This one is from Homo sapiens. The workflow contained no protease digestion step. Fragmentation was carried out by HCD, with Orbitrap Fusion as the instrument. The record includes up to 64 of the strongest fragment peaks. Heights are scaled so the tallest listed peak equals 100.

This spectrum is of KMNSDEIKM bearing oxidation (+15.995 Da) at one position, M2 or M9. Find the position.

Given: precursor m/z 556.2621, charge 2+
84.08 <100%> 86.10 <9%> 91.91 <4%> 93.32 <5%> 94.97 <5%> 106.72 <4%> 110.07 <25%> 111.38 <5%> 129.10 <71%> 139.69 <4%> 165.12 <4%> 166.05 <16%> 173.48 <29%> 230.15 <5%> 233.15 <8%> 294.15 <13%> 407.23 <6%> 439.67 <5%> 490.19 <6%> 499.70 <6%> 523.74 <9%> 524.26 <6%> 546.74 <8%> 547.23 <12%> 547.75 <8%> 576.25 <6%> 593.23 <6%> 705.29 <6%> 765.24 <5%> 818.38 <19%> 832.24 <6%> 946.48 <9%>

M9 fits y1 at 166.05, y2 at 294.15 and b8 at 946.48; the alternative, M2, fails to. The modification is placed on M9, which gives KMNSDEIKM[+15.9949].

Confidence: very strong
Annotation: {"immonium K-NH3": 84.08, "immonium L/I": 86.10, "y1": 166.05, "y2-CH4SO": 230.15, "y2": 294.15, "y3": 407.23, "parent-CH4SO++": 524.26, "parent-NH3++": 547.75, "b5": 576.25, "b6": 705.29, "b7": 818.38, "b8": 946.48}